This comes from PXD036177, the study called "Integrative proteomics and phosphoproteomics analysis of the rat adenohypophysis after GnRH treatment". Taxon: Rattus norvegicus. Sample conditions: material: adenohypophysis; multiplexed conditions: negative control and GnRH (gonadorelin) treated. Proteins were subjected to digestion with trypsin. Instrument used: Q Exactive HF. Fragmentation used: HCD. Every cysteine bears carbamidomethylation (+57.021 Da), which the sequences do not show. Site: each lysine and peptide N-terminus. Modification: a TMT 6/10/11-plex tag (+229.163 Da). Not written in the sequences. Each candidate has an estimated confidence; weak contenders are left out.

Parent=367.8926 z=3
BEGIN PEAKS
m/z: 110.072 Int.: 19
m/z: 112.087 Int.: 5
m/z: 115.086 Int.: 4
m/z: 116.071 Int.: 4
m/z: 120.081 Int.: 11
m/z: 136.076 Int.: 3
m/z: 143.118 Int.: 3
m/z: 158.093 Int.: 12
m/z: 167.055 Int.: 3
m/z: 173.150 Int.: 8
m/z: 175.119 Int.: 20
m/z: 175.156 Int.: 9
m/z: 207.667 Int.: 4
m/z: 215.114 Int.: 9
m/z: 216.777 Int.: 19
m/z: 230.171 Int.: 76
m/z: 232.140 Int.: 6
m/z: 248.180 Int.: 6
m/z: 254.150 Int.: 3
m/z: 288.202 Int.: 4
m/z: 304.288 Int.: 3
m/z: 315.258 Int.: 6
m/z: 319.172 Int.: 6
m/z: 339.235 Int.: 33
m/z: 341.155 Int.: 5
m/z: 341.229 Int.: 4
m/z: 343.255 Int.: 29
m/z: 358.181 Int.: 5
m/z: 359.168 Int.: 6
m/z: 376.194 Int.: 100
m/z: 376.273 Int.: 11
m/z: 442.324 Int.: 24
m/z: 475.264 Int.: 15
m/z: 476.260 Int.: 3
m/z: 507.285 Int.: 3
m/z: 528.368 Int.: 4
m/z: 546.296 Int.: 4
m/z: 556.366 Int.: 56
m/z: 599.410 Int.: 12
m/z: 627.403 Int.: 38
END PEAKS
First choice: LVNAVGSGR 99%
Molecular formula: C44[13C]4H85N14[15N]O14; Monoisotopic mass: 1100.6505 Da; Error: +5.0 ppm; Explained intensity: 73%; Cleavages seen: 8 of 8; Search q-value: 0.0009; Protein match: Secretogranin-2 (Scg2, P10362); Residues: 319-327; Observed mass: 1100.656 Da; Stretches of unproven order: none
Fragment annotation: 376.194 = y4 | 230.171 = whole tag | 556.366 = b3 | 627.403 = b4 | 343.255 = b1 | 442.324 = b2 | 175.119 = y1 | 475.264 = y5 | 158.093 = y1-NH3 | 599.410 = a4 | 215.114 = y2-NH3 | 319.172 = y3 | 359.168 = y4-NH3 | 232.140 = y2 | 315.258 = a1 | 112.087 = Imm-R-NH3 | 358.181 = y4-H2O | 546.296 = y6 | 528.368 = a3